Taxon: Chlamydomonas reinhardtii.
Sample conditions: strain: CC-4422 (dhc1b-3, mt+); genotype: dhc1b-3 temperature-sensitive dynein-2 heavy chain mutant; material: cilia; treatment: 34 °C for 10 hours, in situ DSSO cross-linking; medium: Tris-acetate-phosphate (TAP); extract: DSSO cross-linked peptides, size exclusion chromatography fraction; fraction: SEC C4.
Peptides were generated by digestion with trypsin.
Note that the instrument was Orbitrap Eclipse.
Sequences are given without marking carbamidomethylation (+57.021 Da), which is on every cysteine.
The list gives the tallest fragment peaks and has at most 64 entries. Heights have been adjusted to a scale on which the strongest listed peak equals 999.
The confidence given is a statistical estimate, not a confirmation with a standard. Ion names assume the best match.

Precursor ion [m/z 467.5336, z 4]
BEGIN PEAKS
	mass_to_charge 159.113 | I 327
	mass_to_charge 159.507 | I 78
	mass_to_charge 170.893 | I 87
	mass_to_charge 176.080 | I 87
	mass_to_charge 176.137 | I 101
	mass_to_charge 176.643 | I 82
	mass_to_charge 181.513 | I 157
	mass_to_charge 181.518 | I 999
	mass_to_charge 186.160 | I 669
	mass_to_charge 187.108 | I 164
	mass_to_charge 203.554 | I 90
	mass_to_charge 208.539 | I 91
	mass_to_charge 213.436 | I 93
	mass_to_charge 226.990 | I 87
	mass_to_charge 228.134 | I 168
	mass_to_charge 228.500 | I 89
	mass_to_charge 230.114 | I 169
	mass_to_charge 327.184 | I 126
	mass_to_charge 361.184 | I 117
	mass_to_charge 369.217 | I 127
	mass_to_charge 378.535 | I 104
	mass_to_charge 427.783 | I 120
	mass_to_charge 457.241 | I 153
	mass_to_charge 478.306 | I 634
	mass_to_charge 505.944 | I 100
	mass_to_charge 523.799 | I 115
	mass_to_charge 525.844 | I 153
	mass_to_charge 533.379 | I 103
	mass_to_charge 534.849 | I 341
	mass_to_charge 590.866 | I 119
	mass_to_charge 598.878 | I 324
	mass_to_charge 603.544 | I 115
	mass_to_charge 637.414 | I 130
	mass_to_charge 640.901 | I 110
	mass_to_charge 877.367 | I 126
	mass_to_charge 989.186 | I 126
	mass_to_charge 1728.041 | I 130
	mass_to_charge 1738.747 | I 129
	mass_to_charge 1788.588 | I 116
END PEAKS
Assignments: y_8++ (427.78), y_9++ (478.31), y_10++ (534.85), y_11++ (598.88), b_2 (228.13), b_4 (457.24), y_10-H2O++ (525.84)
Putative peptide: VQTQLTQLTAARPLAKK (confidence 90%)
PTMs: none
Chemical formula: C82H147N25O24
Monoisotopic mass: 1866.1051 Da
Precursor mass error: +0.1 ppm
Bonds covered: 6 of 16
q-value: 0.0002
Protein match: Uncharacterized protein (CHLRE_11g478800v5, A0A2K3D8I4)
Protein positions: 173-189
Organism: Chlamydomonas reinhardtii